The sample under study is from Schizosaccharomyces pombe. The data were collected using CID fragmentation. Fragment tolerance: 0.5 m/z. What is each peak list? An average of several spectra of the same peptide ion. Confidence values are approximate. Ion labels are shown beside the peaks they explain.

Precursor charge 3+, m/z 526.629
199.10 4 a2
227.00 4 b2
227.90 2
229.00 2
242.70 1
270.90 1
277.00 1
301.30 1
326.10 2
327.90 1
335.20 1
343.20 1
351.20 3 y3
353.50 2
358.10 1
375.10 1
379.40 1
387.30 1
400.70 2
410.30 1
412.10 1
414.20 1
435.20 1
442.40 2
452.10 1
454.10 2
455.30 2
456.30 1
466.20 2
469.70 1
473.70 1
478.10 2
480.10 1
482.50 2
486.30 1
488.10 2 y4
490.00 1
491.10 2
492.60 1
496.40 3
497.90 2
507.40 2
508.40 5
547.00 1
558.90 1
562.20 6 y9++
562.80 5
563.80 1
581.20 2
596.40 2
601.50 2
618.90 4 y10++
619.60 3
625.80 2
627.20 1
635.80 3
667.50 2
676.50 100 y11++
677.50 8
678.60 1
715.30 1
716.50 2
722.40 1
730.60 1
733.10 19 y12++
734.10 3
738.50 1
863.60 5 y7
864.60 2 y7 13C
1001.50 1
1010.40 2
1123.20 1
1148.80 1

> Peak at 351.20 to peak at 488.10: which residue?
Here the gap is 136.90, a match for histidine (H) with its residue mass of 137.06.

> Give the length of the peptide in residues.
13 residues in total.

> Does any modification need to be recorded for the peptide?
Nope.

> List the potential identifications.
ILDILFFDLHFGK - 99%

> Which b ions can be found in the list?
b2.